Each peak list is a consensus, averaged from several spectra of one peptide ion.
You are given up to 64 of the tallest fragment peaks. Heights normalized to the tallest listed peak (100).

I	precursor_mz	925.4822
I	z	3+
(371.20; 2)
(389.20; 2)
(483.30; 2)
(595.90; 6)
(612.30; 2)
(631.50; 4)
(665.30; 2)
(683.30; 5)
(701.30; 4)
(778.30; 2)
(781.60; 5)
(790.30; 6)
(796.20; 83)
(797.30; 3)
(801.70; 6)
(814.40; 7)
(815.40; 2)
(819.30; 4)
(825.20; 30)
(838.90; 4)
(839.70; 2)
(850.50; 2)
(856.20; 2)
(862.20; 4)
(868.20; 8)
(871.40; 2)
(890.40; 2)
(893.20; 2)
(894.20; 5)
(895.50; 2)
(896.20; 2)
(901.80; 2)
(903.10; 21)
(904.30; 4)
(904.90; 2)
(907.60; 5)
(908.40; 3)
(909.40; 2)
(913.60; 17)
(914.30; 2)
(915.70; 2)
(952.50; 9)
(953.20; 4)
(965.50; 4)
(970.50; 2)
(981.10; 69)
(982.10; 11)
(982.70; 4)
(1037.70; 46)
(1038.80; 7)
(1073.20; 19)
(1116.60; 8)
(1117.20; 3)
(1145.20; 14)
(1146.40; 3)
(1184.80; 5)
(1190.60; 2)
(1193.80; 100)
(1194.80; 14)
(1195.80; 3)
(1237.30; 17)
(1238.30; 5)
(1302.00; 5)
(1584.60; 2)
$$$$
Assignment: ATESPGSALGVQDTQAAPKPGLSQPAAPK (99%)
Modified residues: none
Formula: C119H196N34O42
Calculated mass: 2773.4246 Da
Species: Rattus norvegicus
Order taken from the database: A1-T2, T14-A16, P18-K19, P20-G21, L22-Q24, P25-K29
Matched peaks:
483.30,y5
965.50,y10
1190.60,y12
595.90,y12++
631.50,y13++
781.60,y16++
838.90,y17++
903.10,y18++
981.10,y20++
1037.70,y21++
1073.20,y22++
1116.60,y23++
1145.20,y24++
1193.80,y25++
796.20,y25+++
1237.30,y26++
825.20,y26+++
1302.00,y27++
389.20,b4
701.30,b8
814.40,b9
871.40,b10
970.50,b11
982.70,b21++
371.20,b4-H2O
683.30,b8-H2O
952.50,y19++ or b11-H2O
815.40,b9 isotope

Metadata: The sample was sourced from Rattus norvegicus. Tandem mass spectra were obtained by CID. MS2 resolution: low (0.5 m/z tolerance).